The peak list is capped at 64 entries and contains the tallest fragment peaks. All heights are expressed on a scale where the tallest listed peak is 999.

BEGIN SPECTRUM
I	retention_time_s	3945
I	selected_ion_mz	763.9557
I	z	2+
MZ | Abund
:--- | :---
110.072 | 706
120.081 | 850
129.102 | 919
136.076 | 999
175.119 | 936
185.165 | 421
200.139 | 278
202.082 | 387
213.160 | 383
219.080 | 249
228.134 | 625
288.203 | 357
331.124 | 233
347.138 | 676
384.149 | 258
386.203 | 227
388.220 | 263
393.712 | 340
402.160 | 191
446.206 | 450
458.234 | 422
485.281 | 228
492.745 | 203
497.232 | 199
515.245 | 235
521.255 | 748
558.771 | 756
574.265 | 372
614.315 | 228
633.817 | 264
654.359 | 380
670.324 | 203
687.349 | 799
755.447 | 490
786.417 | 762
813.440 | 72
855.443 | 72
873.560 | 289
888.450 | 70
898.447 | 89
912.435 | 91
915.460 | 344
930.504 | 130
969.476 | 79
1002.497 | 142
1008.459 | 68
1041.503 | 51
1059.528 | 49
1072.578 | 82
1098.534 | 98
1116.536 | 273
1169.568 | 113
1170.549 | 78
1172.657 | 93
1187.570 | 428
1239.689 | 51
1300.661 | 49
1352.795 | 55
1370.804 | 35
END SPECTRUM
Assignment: RVVPSDLYPLVLR
Confidence: very strong
Molecular formula: C71H119N19O18
Monoisotopic mass: 1525.8980 Da
Mass error: -0.8 ppm
Protein: Nucleolar and coiled-body phosphoprotein 1 (Nolc1, E9Q5C9)
Location: 8-20
Labelled peaks: y1 (175.119); y2 (288.203); y7 (873.560); y10 (1172.657); y12 (1370.804); b6 (654.359); b8 (930.504); b12 (1352.795); parent-17(2+) (755.447); immonium Y (136.076)

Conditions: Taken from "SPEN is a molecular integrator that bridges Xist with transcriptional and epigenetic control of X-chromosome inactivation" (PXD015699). Sample species: Mus musculus. Sample details: material: nuclear extract; extract: GFP-trap immunoprecipitate. The proteins had been digested by trypsin. MS instrument: Q Exactive HF-X | fragmentation: HCD.